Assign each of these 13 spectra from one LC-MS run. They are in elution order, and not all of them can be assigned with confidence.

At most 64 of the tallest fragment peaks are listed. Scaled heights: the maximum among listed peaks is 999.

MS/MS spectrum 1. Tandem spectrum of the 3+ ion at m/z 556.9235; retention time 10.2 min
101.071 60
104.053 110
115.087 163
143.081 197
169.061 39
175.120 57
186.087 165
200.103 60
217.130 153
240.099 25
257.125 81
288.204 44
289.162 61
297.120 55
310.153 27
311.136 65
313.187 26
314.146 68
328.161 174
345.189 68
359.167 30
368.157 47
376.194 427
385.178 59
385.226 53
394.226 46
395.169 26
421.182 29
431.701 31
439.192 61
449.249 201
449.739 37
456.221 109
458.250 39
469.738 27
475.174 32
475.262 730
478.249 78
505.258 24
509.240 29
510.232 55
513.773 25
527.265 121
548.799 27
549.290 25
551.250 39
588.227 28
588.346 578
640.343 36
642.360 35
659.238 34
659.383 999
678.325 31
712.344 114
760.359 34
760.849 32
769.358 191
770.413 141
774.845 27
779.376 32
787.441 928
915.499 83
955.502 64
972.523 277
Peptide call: MNSYRTHTC(pam)SELR
Conf.: 40%
Precursor neutral mass: 1667.749 Da
Explained peaks: y12++ at 769.358, y11++ at 712.344, M immonium at 104.053, y1 at 175.120, y2 at 288.204, p-NH3+++ at 551.250, y12-H2O++ at 760.359, y6 at 779.376, y12-NH3++ at 760.849, y5 at 678.325, y8++ at 509.240

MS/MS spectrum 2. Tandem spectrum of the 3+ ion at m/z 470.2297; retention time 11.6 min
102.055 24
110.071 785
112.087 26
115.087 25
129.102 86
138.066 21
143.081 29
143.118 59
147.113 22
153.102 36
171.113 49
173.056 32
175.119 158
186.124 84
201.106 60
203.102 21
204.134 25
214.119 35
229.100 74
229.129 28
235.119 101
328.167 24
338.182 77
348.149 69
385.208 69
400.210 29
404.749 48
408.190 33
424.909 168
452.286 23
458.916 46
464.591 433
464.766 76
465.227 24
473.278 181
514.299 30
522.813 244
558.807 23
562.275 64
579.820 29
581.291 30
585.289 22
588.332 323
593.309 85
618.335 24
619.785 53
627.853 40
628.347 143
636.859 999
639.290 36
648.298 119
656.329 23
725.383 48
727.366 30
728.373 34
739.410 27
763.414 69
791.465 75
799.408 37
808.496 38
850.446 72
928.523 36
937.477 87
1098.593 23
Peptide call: LGN(deam)GESSGLGKTCGK
Conf.: 90%
Monoisotopic mass: 1407.6664 Da | Precursor neutral mass: 1407.667 Da
Explained peaks: y14++ at 648.298, y10 at 937.477, y1-H2O at 129.102, y6 at 593.309, y2-H2O at 186.124, y9 at 850.446, y8 at 763.414, y12++ at 562.275, a2 at 143.118, y13++ at 619.785, b2 at 171.113, y14-H2O++ at 639.290, b2-H2O at 153.102, y4 at 408.190, y2 at 204.134, E immonium at 102.055, y1 at 147.113

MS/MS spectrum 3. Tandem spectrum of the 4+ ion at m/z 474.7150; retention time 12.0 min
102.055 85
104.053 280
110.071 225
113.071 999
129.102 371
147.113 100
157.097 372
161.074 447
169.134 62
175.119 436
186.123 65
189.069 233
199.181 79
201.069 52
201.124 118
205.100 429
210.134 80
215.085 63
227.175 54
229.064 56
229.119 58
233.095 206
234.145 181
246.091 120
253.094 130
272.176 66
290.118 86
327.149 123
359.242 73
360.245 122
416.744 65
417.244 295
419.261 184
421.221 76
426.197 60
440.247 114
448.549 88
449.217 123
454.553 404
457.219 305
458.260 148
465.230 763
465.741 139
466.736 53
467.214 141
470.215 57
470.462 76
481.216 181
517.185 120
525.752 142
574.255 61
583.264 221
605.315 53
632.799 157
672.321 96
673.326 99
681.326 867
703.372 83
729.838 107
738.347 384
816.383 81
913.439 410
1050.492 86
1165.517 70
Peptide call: GMTMNPVDHPN(-nh3)GGGEGKSK
Conf.: 70%
Precursor neutral mass: 1894.831 Da
Explained peaks: y14++ at 681.326, a2 at 161.074, int(MT-CO) at 205.100, y10 at 913.439, y14+++ at 454.553, y15++ at 738.347, y1-H2O at 129.102, y10++ at 457.219, M immonium at 104.053, b2 at 189.069, H immonium at 110.071, y12++ at 583.264, int(MT) at 233.095, y4 at 419.261, y2 at 234.145, y13++ at 632.799, y11++ at 525.752, int(DH) at 253.094, int(PVDH) at 449.217, int(MN) at 246.091, b5-H2O at 517.185, y15-NH3++ at 729.838, y1 at 147.113, y14-H2O++ at 672.321, b3 at 290.118, y11 at 1050.492, E immonium at 102.055, y9 at 816.383, y4++ at 210.134, p-NH3++++ at 470.462, y12 at 1165.517, int(GK) at 186.123, int(MT-H2O) at 215.085, y12-H2O++ at 574.255, int(NPVD) at 426.197, p-H2O++++ at 470.215

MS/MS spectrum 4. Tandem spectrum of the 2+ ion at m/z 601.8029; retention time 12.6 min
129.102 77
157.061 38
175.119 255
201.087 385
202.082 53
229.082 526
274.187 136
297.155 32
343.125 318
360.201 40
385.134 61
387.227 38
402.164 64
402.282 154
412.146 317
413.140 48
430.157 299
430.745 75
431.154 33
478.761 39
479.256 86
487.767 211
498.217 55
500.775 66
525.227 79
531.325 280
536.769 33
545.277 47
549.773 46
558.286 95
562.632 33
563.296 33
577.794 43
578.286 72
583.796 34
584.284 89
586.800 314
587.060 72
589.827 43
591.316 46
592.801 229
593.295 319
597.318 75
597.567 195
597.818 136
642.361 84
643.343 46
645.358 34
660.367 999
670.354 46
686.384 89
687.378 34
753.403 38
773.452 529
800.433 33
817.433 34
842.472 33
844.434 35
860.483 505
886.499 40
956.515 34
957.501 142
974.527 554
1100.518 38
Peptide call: (+26)-SDNSIEEKVR
Conf.: 85%
Monoisotopic mass: 1201.5939 Da | Precursor neutral mass: 1201.591 Da
Explained peaks: y5 at 660.367, y8 at 974.527, y6 at 773.452, b2 at 229.082, y7 at 860.483, a2 at 201.087, p-NH3++ at 593.295, b3 at 343.125, b4-H2O at 412.146, b4 at 430.157, y4 at 531.325, y1 at 175.119, p-H2O++ at 592.801, y8++ at 487.767, y3 at 402.282, y8-NH3 at 957.501, y2 at 274.187, y8-NH3++ at 479.256, y5-H2O at 642.361, b5-H2O at 525.227, y7++ at 430.745, a4 at 402.164, int(NS) at 202.082, y9++ at 545.277, y5-NH3 at 643.343, y8-H2O++ at 478.761, y6++ at 387.227, y8-H2O at 956.515, y7-H2O at 842.472, y9-NH3++ at 536.769

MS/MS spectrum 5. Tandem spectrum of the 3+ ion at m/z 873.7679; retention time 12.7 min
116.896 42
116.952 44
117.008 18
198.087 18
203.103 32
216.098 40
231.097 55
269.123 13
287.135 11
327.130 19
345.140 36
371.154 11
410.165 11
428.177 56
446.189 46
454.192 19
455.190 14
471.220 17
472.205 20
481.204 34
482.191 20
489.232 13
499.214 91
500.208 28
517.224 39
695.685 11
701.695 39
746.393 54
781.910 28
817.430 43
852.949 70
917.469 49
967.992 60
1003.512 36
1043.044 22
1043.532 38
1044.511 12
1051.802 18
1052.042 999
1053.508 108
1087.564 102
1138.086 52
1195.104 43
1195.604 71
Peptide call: TENTAPATEAAAPAQAQQPATGGRGPR
Conf.: 90%
Monoisotopic mass: 2618.2797 Da | Precursor neutral mass: 2618.282 Da
Explained peaks: y22++ at 1052.042, y23++ at 1087.564, b5-H2O at 499.214, y25++ 13C at 1195.604, y18++ at 852.949, y20++ at 967.992, b4-H2O at 428.177, b2 at 231.097, y15++ at 746.393, y24++ at 1138.086, y19++ at 917.469, b4 at 446.189, y17++ at 817.430, y25++ at 1195.104, int(NT) at 216.098, b5 at 517.224, y22-NH3++ at 1043.532, y21++ at 1003.512, b3 at 345.140, a2 at 203.103, y16++ at 781.910, b3-H2O at 327.130, int(NT-H2O) at 198.087, a5 at 489.232, int(NTA-H2O) at 269.123, int(NTA) at 287.135

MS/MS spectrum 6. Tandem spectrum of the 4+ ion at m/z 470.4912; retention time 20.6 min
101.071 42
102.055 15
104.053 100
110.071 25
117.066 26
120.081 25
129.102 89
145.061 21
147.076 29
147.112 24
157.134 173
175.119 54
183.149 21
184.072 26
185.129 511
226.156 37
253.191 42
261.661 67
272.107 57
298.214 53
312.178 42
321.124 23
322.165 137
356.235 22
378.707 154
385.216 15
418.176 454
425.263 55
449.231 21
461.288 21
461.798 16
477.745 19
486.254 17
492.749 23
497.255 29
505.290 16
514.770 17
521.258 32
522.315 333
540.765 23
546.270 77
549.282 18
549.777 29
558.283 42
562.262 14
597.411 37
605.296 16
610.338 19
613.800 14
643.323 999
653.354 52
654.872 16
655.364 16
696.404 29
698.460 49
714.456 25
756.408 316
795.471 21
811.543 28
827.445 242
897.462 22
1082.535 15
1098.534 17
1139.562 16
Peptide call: SGGT(-h2o)IRPGFEGGQMPLHR
Conf.: 45%
Alternative assignments: SGGTIRPGFE(-h2o)GGQMPLHR, 30%; S(-h2o)GGTIRPGFEGGQMPLHR, 10%
Positional isomers that this scan does not fully resolve.
Precursor neutral mass: 1877.936 Da
Explained peaks (first sequence): y4 at 522.315, M immonium at 104.053, y4++ at 261.661, y3 at 425.263, y1 at 175.119, y5 at 653.354, Q immonium at 101.071, y2 at 312.178, b11++ at 521.258, b3-H2O at 184.072, a2 at 117.066, H immonium at 110.071, F immonium at 120.081, b12-H2O++ at 540.765, b10++ at 492.749, b2 at 145.061, b12 at 1098.534, y4-NH3 at 505.290, E immonium at 102.055, b13++ at 613.800

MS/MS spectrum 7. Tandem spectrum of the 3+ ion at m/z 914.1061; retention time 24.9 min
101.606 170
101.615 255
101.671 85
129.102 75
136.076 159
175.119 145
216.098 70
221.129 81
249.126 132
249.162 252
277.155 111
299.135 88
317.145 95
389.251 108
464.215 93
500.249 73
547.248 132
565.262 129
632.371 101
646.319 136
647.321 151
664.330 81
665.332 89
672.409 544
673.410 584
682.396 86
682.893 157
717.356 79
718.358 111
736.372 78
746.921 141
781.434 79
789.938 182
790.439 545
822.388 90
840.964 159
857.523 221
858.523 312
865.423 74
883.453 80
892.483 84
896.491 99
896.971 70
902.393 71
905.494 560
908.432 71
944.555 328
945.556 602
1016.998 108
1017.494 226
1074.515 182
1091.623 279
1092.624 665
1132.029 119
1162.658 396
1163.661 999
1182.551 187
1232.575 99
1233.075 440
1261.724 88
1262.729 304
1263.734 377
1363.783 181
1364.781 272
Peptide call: LYTTDNPNVLRMEYKDDATAGN(-nh3)GAK
Conf.: 35%
Precursor neutral mass: 2739.296 Da
Explained peaks: a2 at 249.162, y19++ 13C at 1017.494, Y immonium at 136.076, b2 at 277.155, y19++ at 1016.998, y23++ at 1232.575, y1-H2O at 129.102, y6 at 500.249, y10 at 902.393, p-NH3+++ at 908.432

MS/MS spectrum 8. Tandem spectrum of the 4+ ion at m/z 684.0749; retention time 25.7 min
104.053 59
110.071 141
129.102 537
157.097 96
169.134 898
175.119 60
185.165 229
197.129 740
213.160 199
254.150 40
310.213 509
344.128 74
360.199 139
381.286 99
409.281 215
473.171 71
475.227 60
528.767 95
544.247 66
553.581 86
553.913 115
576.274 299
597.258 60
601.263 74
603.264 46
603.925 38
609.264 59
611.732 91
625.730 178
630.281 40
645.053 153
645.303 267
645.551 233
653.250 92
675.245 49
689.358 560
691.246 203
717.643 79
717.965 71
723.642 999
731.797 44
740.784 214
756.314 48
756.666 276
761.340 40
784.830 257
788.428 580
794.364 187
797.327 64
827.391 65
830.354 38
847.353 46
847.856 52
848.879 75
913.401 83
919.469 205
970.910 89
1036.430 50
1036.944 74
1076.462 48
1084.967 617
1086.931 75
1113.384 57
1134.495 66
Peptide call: GVPVIVPMDE(-h2o)KGH(ox)CGGCHMVITDNAR
Conf.: 20%
Alternative assignments: GVPVIVPMDE(-h2o)KGHCGGCH(ox)MVITDNAR, 5%
Positional isomers that this scan does not fully resolve.
Precursor neutral mass: 2732.270 Da
Explained peaks (first sequence): y20+++ at 723.642, int(VP-CO) at 169.134, int(VP) at 197.129, y20++ at 1084.967, y7 at 788.428, y6 at 689.358, a2 at 129.102, int(PVI) at 310.213, y5 at 576.274, y21+++ at 756.666, y24++++ 13C at 645.303, y15-H2O++ at 784.830, y24++++ 13C2 at 645.551, int(VI-CO) at 185.165, int(VPVI) at 409.281, y8 at 919.469, int(VI) at 213.160, y22+++ at 794.364, y24++++ at 645.053, H immonium at 110.071, y3 at 360.199, b2 at 157.097, y9++ at 528.767, y18++ at 970.910, y17++ at 913.401, y16-H2O++ at 848.879, int(PMD) at 344.128, y21++ at 1134.495, y1 at 175.119, y4 at 475.227, M immonium at 104.053, y17+++ at 609.264, y19++ at 1036.430, y14-H2O++ at 756.314, b3 at 254.150

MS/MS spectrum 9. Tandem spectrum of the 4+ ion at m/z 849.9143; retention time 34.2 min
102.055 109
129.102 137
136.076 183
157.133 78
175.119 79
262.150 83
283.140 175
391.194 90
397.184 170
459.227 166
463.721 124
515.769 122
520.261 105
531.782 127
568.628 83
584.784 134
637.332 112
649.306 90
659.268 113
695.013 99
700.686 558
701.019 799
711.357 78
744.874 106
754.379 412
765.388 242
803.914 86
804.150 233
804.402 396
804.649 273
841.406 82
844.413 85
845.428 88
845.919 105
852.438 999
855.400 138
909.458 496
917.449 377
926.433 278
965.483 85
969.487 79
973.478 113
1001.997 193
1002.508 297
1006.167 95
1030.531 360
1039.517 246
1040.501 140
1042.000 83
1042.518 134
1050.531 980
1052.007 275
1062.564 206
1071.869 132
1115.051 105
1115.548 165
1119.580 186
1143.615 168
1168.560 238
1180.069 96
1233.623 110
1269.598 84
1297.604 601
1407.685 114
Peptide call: SGGDEGRPVALEEPGQNPVSAAFRQVAEQC(pam)AR
Conf.: 30%
Precursor neutral mass: 3395.628 Da
Explained peaks: y15++ at 852.438, y19++ at 1050.531, y19+++ 13C at 701.019, b13 at 1297.604, y19+++ at 700.686, y16++ at 909.458, y13++ at 754.379, y18++ 13C at 1002.508, b10 at 926.433, b11 at 1039.517, b12 at 1168.560, y18++ at 1001.997, int(PGQ) at 283.140, int(PGQN) at 397.184, y20++ 13C at 1115.548, b9 at 855.400, b12++ at 584.784, b10++ at 463.721, b7 at 659.268, E immonium at 102.055, b11++ at 520.261, y20++ at 1115.051, b13++ at 649.306, y14++ at 803.914, y15+++ at 568.628, y1 at 175.119

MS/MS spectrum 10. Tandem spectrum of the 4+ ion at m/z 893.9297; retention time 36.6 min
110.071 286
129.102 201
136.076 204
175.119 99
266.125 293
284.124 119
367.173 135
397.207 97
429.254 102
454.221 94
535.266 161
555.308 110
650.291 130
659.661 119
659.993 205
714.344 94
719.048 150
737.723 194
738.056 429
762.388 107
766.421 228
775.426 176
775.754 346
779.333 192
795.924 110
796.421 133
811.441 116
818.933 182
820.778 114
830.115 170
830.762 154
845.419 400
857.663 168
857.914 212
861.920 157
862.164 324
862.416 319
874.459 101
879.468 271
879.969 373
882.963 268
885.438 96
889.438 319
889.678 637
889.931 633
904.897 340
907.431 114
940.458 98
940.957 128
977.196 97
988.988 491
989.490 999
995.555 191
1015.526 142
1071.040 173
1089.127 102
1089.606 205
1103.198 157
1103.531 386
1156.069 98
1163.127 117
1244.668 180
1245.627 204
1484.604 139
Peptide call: AGHTEATIDLVRMAGLQPAGVCCE(-h2o)IM(ox)KEDGTMAR
Conf.: 35%
Precursor neutral mass: 3571.690 Da
Explained peaks: p-NH3++++ at 889.678, p-NH3++++ 13C at 889.931, y31+++ 13C at 1103.531, y17++ at 904.897, b26+++ at 889.438, b3 at 266.125, H immonium at 110.071, b17++ at 882.963, y7 at 779.333, b16++ at 818.933, y5 at 535.266, y31+++ at 1103.198, y13 at 1484.604, b4 at 367.173, y6 at 650.291, y8 at 907.431, b15++ at 762.388, y1 at 175.119, y8++ at 454.221

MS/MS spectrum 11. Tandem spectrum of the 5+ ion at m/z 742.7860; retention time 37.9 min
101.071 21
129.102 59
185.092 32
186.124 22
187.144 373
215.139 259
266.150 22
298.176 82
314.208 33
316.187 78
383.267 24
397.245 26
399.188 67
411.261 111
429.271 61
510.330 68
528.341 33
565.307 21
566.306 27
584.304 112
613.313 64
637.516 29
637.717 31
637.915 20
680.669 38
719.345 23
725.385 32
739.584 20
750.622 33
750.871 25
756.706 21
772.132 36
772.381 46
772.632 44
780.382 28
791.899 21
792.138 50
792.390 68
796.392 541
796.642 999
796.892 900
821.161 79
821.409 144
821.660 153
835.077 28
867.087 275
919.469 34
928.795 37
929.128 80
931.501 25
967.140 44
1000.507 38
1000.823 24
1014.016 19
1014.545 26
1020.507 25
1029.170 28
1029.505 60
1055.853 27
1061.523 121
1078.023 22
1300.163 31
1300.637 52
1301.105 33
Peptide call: TLTLVPSVDGKPYALDSDGNC(pam)WRVYPFIERAR
Conf.: 30%
Precursor neutral mass: 3708.894 Da
Explained peaks: a2 at 187.144, y21+++ at 867.087, b2 at 215.139, y27+++ at 1061.523, int(PSVDGK) at 584.304, b4-H2O at 411.261, b3-H2O at 298.176, y23+++ 13C at 929.128, b3 at 316.187, b5-H2O at 510.330, int(PSVD) at 399.188, y14+++ at 613.313, b4 at 429.271, y26+++ 13C at 1029.505, y24+++ at 967.140, y16+++ at 680.669, y23+++ at 928.795, y14++ at 919.469, int(TLV) at 314.208, b5 at 528.341, y19+++ at 780.382, y26+++ at 1029.170, int(LVPS) at 397.245, y16++ at 1020.507, y4++ at 266.150, y18+++ at 756.706

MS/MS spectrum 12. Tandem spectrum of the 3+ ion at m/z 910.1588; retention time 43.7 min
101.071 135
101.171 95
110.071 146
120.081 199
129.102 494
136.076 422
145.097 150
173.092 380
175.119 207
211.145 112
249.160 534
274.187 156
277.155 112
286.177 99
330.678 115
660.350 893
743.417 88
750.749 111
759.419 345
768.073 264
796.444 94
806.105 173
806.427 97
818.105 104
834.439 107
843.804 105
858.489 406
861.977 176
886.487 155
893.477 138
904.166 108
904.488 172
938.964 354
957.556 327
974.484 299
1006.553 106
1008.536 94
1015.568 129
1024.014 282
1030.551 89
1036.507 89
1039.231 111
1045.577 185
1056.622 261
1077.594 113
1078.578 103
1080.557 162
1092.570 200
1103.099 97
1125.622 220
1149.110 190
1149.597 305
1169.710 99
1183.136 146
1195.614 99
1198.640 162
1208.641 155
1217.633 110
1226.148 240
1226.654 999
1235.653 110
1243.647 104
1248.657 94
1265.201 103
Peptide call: YISDGYTLERN(deam)LPKALEYLEIAR
Conf.: 60%
Precursor neutral mass: 2727.455 Da
Explained peaks: y21++ at 1226.654, a2 at 249.160, Y immonium at 136.076, b17-NH3++ at 974.484, y19++ at 1125.622, y1 at 175.119, y20++ at 1183.136, y7 at 893.477, y17++ at 1015.568, y9 at 1077.594, b2 at 277.155, y21-H2O++ at 1217.633, y8 at 1006.553

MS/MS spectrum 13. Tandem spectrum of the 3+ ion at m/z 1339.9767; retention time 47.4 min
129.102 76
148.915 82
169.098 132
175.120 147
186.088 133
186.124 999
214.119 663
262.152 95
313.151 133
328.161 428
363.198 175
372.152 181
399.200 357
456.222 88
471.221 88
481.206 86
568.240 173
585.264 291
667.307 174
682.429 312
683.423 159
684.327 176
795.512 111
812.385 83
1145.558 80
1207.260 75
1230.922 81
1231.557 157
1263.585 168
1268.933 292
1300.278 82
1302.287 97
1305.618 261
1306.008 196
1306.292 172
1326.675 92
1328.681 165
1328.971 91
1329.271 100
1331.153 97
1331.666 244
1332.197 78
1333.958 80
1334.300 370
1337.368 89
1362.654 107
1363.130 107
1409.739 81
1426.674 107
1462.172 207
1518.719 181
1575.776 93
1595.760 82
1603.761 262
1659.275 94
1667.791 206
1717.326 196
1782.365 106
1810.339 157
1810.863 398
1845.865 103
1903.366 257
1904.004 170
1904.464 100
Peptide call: NVNAGEVQGLLAQCYFKMSPPAFE(-h2o)KGM(ox)ENLTSCVTSR
Conf.: 10%
Alternative assignments: NVNAGEVQGLLAQCYFKM(ox)SPPAFEKGMENLT(-h2o)SCVTSR, 10%; NVNAGEVQGLLAQCYFKM(ox)SPPAFE(-h2o)KGMENLTSCVTSR, 5%; NVNAGEVQGLLAQCYFKM(ox)SPPAFEKGME(-h2o)NLTSCVTSR, 5%
Positional isomers that this scan does not fully resolve.
Precursor neutral mass: 4016.908 Da
Explained peaks (first sequence): a2 at 186.124, b2 at 214.119, b3 at 328.161, p-NH3+++ at 1334.300, b4 at 399.200, y35+++ at 1268.933, b6 at 585.264, y29++ at 1603.761, y26++ at 1462.172, y30++ at 1667.791, y31++ at 1717.326, int(NAGE) at 372.152, y27++ at 1518.719, b7 at 684.327, y3 at 363.198, b7-NH3 at 667.307, b6-NH3 at 568.240, y33++ at 1810.339, y1 at 175.120, int(NA) at 186.088, int(PA) at 169.098, y34++ at 1845.865, y2 at 262.152, y30-NH3++ at 1659.275, b5 at 456.222, b8 at 812.385, y34+++ at 1230.922, p-H2O+++ at 1333.958

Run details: Sample organism: Akkermansia muciniphila ATCC BAA-835. Digestion: trypsin. Measured on Orbitrap Exploris 480 (HCD).